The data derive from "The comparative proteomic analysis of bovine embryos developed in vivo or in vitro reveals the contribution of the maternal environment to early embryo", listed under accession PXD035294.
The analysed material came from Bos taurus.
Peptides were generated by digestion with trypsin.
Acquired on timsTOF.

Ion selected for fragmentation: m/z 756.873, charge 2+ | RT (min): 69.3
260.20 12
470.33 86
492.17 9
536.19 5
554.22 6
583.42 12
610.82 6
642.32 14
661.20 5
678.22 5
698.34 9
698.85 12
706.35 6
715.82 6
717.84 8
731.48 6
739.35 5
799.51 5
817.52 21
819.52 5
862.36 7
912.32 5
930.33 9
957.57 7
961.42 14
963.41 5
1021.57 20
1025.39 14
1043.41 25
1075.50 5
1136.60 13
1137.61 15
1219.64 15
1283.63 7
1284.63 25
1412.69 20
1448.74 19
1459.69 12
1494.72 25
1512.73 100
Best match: TQM(ox)DGM(ox)SFLPILK, probability 99%
PTMs: oxidation on M3 and oxidation on M6; Chemical formula: C66H109N15O21S2; Stretches of unproven order: G5-M6, S7-F8, P10-I11, L12-K13
Peak labels: 260.20 y2; 470.33 y4; 492.17 b4; 583.42 y5; 642.32 y11 2+; 678.22 b6-H2O; 706.35 y12 2+; 799.51 y7-H2O; 817.52 y7; 912.32 b8-H2O; 930.33 b8; 957.57 y9-CH4SO; 1021.57 y9; 1025.39 b9-H2O; 1043.41 b9; 1136.60 y10; 1137.61 y10 iso1; 1219.64 y11-CH4SO; 1283.63 y11; 1512.73 prec